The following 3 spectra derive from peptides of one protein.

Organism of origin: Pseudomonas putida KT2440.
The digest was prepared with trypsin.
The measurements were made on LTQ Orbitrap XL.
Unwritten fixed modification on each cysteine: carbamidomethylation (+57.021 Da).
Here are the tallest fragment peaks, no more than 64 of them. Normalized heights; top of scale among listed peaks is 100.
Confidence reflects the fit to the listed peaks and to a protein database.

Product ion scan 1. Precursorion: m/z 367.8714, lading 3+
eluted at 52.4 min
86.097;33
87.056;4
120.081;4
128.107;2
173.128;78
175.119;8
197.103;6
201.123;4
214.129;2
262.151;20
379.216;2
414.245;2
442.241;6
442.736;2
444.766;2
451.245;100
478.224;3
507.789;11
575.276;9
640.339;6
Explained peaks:
  175.12 y1 +R
  262.15 y2 +S
  478.22 y4 +SE
  575.28 y5 +P
  451.25 y8 2+ +GRI
  507.79 y9 2+ +L
  201.12 b2 +SL
  414.25 b4 +GR
  442.24 y8-H2O 2+
  442.74 y8-NH3 2+
  173.13 a2
  214.13 internal GR
  86.10 imm(L/I)
Best hit: SLGRIPSESR
P(correct): 0.99
Other candidates: none close

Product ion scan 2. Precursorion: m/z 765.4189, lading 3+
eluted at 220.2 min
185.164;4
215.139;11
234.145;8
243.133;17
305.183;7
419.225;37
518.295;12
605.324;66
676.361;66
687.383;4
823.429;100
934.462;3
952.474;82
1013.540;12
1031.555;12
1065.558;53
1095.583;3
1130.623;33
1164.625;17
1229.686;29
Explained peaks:
  234.15 y2 +SK
  305.18 y3 +A
  419.23 y4 +N
  518.30 y5 +V
  605.32 y6 +S
  676.36 y7 +A
  823.43 y8 +F
  952.47 y9 +E
  1065.56 y10 +I
  1164.63 y11 +V
  687.38 b6
  1031.56 b10
  1130.62 b11 +V
  1229.69 b12 +V
  934.46 y9-H2O
  1013.54 b10-H2O
  215.14 internal IE-CO
  243.13 internal IE
Best hit: MKVTNIGLSSVVIEFASVNASK
P(correct): 0.99
Other candidates: none close

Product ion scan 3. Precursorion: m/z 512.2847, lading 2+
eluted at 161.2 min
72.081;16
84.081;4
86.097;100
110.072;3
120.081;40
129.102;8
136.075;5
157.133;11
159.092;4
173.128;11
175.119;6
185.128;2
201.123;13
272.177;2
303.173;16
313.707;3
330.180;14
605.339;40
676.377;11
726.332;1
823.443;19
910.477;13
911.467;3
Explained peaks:
  175.12 y1 +R
  605.34 y5
  303.17 y5 2+
  676.38 y6 +A
  823.44 y7 +F
  910.48 y8 +S
  201.12 b2 +IS
  330.18 b3-H2O
  173.13 a2
  72.08 imm(V)
  86.10 imm(L/I)
  120.08 imm(F)
Best hit: ISFAPVFSR
P(correct): 0.99
Other candidates: none close

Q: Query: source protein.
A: Tetratricopeptide repeat protein (PP_1787, Q88LY9).

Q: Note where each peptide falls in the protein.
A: MKVTNIGLSSVVIEFASVNASK (1-22), SLGRIPSESR (287-296), ISFAPVFSR (306-314).

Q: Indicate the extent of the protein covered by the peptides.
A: The peptides cover 41 of the 336 residues, i.e. 12%.